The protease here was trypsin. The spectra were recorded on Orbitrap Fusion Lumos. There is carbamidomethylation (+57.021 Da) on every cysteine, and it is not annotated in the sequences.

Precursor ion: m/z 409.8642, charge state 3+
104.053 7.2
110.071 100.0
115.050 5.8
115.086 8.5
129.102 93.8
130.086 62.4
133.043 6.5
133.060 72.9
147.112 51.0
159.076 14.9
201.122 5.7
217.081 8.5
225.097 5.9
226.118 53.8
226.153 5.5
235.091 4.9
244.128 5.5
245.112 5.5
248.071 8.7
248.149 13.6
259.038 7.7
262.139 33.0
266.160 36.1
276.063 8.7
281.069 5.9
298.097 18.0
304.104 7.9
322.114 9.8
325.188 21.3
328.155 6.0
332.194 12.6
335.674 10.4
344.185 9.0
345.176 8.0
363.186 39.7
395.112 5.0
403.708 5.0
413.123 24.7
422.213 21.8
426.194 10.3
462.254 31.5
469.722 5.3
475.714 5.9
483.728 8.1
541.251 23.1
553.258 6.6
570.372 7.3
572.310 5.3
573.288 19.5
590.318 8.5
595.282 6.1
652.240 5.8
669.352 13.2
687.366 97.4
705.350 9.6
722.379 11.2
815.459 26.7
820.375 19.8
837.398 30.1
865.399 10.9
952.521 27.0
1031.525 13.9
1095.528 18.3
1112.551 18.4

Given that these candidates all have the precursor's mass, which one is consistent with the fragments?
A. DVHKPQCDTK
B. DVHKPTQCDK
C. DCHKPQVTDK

Candidate C, DCHKPQVTDK. How many b and y ions does each candidate match? 4 for A, 5 for B and 14 for C.

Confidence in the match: 0.99
Identified fragments: 110.07 [immonium H], 129.10 [y1-H2O], 130.09 [y1-NH3], 133.04 [immonium C(cam)], 147.11 [y1], 201.12 [VT internal], 217.08 [TD internal], 226.12 [PQ internal], 226.15 [KP internal], 244.13 [y2-H2O], 245.11 [y2-NH3], 248.07 [a2], 262.14 [y2], 266.16 [HK internal], 276.06 [b2], 298.10 [CH internal], 325.19 [PQV internal], 335.67 [y6-NH3^2], 344.19 [y6^2], 345.18 [y3-H2O], 363.19 [y3], 395.11 [b3-H2O], 413.12 [b3], 426.19 [CHK internal], 462.25 [y4], 483.73 [b8^2], 573.29 [y5-NH3], 590.32 [y5], 669.35 [y6-H2O], 687.37 [y6], 815.46 [y7], 837.40 [a7], 865.40 [b7], 952.52 [y8], 1095.53 [y9-NH3], 1112.55 [y9]